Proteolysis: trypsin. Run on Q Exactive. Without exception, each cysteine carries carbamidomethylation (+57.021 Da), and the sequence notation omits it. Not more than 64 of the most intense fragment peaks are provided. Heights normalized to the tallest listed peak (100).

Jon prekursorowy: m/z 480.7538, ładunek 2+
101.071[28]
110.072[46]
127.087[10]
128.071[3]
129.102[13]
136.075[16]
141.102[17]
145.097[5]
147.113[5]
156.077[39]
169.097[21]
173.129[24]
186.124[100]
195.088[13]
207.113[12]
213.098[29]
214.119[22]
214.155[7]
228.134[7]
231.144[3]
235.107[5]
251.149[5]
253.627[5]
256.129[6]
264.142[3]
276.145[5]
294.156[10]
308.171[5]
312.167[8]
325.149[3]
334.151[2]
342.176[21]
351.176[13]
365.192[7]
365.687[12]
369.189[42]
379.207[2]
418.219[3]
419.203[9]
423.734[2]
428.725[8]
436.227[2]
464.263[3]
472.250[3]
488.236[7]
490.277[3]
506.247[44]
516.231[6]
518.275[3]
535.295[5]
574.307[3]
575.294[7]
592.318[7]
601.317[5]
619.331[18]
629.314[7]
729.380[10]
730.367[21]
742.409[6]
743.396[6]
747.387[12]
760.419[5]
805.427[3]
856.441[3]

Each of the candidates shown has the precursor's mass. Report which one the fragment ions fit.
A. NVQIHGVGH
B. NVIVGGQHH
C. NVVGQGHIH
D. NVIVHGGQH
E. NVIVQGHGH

Candidate A, NVQIHGVGH. Match counts for b and y ions: 13 for A, 5 for B, 5 for C, 5 for D and 6 for E.

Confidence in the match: very high
Labelled peaks:
mz,ion
156.077,y1
213.098,y2
312.167,y3
369.189,y4
506.247,y5
253.627,y5 2+
619.331,y6
747.387,y7
423.734,y8 2+
214.119,b2
342.176,b3
592.318,b5
805.427,b8
195.088,y2-H2O
294.156,y3-H2O
351.176,y4-H2O
730.367,y7-NH3
365.687,y7-NH3 2+
325.149,b3-NH3
574.307,b5-H2O
575.294,b5-NH3
186.124,a2
228.134,int(VQ)
251.149,int(IH)
308.171,int(IHG)
379.207,int(QIH)
101.071,imm(Q)
110.072,imm(H)